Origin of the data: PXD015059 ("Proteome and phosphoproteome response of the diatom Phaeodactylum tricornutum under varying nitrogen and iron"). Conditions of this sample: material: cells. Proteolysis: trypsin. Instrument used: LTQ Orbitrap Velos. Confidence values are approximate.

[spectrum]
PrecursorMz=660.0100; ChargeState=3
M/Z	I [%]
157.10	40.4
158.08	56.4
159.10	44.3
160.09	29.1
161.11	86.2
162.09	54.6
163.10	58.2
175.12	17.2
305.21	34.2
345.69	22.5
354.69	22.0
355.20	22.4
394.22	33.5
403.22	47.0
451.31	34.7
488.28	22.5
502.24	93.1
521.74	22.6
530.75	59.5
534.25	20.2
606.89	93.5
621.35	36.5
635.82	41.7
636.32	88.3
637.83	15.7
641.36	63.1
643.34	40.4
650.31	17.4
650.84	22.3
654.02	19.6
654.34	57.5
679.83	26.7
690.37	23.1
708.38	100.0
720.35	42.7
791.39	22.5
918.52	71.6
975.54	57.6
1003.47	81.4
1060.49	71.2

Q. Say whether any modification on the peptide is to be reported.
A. Yes. Mods: an iTRAQ 8-plex tag on the N-terminus.

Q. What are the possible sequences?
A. (itraq8)-STQSPLGPDASVEETR (99%)

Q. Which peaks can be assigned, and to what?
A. y_1+ (175.12); tag ion (305.21); internal SPLG (355.20); y_9++ (502.24); y_10-H2O++ (521.74); y_10++ (530.75); y_4+ (534.25); b_3+ (621.35); y_12++ (635.82); b_4-H2O+ (690.37); b_4+ (708.38); y_6+ (720.35); y_7+ (791.39); b_6+ (918.52); b_7+ (975.54); y_9+ (1003.47); y_10+ (1060.49)

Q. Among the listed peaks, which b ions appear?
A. b3, b4, b6 and b7.